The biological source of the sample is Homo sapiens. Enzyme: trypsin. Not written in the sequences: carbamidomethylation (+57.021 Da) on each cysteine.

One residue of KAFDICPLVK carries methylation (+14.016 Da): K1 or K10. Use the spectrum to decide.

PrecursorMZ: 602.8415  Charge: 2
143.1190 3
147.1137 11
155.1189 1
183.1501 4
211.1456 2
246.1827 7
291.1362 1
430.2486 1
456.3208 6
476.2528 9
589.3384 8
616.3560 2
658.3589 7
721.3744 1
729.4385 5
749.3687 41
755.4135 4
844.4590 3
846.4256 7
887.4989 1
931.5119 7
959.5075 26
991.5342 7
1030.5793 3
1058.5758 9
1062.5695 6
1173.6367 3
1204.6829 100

K1 carries the modification: K(me)AFDICPLVK. What is seen for y1 at 147.1137, b6 at 749.3687 and b8 at 959.5075 fits K1 and does not fit K10.

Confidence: probable
Labelled peaks:
1204.6829,precursor
749.3687,b6
959.5075,b8
147.1137,y1
1058.5758,b9
476.2528,b4
589.3384,b5
991.5342,y8
846.4256,b7
931.5119,a8
246.1827,y2
456.3208,y4
1062.5695,y9
729.4385,y6
183.1501,int PL-CO
844.4590,y7
1030.5793,a9
616.3560,y5
211.1456,int PL
721.3744,a6